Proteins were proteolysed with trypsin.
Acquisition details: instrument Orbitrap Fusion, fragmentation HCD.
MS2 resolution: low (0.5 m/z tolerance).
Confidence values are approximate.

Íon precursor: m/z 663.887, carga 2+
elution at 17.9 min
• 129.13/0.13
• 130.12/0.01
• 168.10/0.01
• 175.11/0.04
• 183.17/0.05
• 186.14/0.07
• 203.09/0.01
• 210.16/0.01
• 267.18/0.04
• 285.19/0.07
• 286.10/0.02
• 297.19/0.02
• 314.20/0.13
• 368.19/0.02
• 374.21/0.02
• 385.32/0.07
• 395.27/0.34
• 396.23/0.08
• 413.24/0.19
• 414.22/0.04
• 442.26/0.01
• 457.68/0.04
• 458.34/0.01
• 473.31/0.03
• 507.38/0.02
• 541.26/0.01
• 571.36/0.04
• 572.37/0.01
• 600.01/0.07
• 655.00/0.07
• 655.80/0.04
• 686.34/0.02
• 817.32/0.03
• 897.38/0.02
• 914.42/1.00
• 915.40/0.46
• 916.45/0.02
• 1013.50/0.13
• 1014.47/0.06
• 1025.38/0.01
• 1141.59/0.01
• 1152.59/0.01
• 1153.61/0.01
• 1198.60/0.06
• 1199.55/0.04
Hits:
1) KGKVPMNVVAQR, probability 0.99
Modifications: none; Matched intensity: 85%; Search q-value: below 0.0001; Neutral mass: 1325.759 Da; Order not shown by the fragments: N7-V8, A10-Q11
Assigned peaks: 175.11 (y(1)+ +R), 374.21 (y(3)+ +AQ), 473.31 (y(4)+ +V), 686.34 (y(6)+ +NV), 817.32 (y(7)+ +M), 914.42 (y(8)+ +P), 457.68 (y(8)++), 1013.50 (y(9)+ +V), 571.36 (y(10)++ +K), 1198.60 (y(11)+ +G), 600.01 (y(11)++), 186.14 (b(2)+ +KG), 314.20 (b(3)+ +K), 413.24 (b(4)+ +V), 1152.59 (b(11)+), 285.19 (y(2)-H2O+), 168.10 (b(2)-H2O+), 297.19 (b(3)-NH3+), 395.27 (b(4)-H2O+), 385.32 (a(4)+), 655.00 (prec-H2O++), 414.22 (b(4)+ isotope), 915.40 (y(8)+ isotope), 1014.47 (y(9)+ isotope), 1199.55 (y(11)+ isotope)